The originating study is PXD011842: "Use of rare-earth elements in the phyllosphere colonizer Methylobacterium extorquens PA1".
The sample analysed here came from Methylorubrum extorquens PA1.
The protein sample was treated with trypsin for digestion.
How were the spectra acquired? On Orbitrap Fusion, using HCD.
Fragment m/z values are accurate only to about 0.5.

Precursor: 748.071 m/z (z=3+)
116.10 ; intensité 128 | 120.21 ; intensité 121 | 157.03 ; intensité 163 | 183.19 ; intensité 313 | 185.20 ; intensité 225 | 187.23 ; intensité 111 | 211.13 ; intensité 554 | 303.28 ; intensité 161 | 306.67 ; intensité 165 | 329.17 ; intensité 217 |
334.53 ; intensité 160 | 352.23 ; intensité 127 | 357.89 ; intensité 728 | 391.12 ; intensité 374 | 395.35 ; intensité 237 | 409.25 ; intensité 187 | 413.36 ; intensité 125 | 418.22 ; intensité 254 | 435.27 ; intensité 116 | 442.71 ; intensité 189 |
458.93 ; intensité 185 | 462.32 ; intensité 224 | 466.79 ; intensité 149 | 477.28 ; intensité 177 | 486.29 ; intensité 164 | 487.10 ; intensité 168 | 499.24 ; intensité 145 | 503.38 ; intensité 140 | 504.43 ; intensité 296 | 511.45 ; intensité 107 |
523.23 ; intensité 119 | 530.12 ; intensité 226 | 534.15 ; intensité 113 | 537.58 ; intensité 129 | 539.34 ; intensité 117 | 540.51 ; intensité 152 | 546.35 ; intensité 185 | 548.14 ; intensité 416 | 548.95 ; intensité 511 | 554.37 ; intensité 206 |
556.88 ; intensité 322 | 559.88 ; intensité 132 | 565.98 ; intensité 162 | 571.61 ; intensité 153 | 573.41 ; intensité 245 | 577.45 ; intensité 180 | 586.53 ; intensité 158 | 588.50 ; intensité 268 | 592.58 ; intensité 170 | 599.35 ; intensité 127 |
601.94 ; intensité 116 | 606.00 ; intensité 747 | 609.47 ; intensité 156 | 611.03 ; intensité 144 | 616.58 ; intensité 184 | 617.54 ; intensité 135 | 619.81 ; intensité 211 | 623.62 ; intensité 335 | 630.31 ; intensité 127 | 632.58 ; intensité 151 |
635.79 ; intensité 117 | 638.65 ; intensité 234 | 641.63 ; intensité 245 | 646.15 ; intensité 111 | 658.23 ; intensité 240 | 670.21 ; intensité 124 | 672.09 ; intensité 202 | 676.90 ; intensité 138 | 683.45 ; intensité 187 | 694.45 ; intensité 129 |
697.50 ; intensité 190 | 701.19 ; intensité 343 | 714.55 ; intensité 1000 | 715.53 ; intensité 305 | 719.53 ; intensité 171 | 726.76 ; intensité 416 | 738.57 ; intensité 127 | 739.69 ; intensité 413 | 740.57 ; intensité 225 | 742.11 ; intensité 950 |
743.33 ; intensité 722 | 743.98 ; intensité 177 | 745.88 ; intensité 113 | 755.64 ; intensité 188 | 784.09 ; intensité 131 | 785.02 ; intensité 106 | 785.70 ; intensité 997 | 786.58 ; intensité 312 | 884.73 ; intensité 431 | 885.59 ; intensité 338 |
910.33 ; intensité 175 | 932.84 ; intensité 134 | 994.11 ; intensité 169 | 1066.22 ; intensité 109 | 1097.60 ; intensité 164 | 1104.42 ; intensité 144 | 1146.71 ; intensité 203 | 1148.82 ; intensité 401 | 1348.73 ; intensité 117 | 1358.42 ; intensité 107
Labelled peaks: 120.21 -> imm. F; 185.20 -> b2; 357.89 -> y6 2+; 391.12 -> y3; 504.43 -> y4; 548.14 -> y10 2+; 623.62 -> b12 2+; 697.50 -> y6-NH3; 714.55 -> y6; 715.53 -> y6 isotope; 742.11 -> precursor-H2O 3+; 785.70 -> y7; 786.58 -> y7 isotope; 884.73 -> y8; 1148.82 -> b11
Candidate sequences:
1) IAGTVDFLDTDPLVAPLLSER, very strong
Elemental formula: C101H164N24O33; Explained intensity: 30%; Backbone bonds with an ion: 8 of 20; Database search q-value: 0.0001; Precursor neutral mass: 2241.191 Da; Order not shown by the fragments: I1-A2, G3-D11, P16-L17, S19-R21